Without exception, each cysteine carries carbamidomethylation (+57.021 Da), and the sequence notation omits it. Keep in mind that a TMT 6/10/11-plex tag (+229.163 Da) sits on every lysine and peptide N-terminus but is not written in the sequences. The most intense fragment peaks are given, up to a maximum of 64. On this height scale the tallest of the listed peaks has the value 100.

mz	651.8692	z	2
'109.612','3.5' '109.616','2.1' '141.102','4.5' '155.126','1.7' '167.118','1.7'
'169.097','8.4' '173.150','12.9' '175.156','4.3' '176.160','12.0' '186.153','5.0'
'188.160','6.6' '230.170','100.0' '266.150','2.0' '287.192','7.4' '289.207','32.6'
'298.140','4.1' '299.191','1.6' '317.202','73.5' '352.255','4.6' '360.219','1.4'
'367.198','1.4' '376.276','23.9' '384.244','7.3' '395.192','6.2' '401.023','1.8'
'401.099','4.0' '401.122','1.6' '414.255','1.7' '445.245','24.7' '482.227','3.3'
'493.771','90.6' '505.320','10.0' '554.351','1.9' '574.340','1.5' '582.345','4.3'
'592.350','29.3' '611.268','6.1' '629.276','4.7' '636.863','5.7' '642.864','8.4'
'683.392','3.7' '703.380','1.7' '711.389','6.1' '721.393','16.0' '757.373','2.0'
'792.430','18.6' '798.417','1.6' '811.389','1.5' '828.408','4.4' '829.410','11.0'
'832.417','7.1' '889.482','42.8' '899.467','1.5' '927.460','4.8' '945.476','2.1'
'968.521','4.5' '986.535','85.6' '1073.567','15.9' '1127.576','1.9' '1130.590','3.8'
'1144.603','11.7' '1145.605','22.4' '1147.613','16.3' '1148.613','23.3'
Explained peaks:
376.28,y1+ +K
505.32,y2+ +E
592.35,y3+ +S
721.39,y4+ +E
792.43,y5+ +A
889.48,y6+ +P
445.25,y6++
986.54,y7+ +P
493.77,y7++
317.20,b1+ +S
414.26,b2+ +P
582.35,b4+ +PA
711.39,b5+ +E
798.42,b6+ +S
927.46,b7+ +E
574.34,y3-H2O+
703.38,y4-H2O+
968.52,y7-H2O+
289.21,a1+
554.35,a4+
683.39,a5+
899.47,a7+
642.86,parent-H2O++
141.10,PA-CO internal
169.10,PA internal
266.15,PPA internal
298.14,PAE internal
395.19,PPAE internal
482.23,PPAES internal
611.27,PPAESE internal
230.17,tag ion
Leading candidate: SPPAESEK (99%)
Mods: only the fixed ones; Monoisotopic mass: 1301.7233 Da; Mass error: +0.4 ppm; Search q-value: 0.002; Organism: Rattus norvegicus; Peptide ends: one end was not made by the enzyme

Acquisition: The sample derives from Rattus norvegicus. The enzyme used for digestion was trypsin. Acquisition details: instrument Q Exactive, fragmentation HCD.